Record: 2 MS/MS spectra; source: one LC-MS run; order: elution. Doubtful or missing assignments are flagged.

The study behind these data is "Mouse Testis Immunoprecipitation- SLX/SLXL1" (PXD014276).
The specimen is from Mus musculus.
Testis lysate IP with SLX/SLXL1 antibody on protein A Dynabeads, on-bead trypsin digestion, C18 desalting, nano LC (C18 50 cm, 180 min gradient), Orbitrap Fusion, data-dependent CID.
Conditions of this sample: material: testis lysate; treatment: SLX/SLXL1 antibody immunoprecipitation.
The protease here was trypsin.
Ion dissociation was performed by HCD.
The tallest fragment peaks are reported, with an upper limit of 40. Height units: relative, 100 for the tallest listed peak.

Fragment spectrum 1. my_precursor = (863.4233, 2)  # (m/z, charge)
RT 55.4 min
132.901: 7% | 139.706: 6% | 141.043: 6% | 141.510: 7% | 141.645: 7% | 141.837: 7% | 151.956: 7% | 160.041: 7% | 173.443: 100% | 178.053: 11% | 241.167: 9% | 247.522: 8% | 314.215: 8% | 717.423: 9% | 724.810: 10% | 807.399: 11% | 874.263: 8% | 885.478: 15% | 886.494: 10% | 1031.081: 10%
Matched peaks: no ion series assigned
Top candidate: unassigned

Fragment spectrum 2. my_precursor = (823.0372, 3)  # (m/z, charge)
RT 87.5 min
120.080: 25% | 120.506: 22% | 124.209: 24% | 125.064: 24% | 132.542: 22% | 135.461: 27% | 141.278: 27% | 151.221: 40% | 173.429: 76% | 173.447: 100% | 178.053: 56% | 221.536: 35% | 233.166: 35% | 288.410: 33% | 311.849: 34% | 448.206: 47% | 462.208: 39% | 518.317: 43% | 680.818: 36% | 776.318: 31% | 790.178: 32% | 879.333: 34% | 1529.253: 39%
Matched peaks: no ion series assigned
Top candidate: no peptide assigned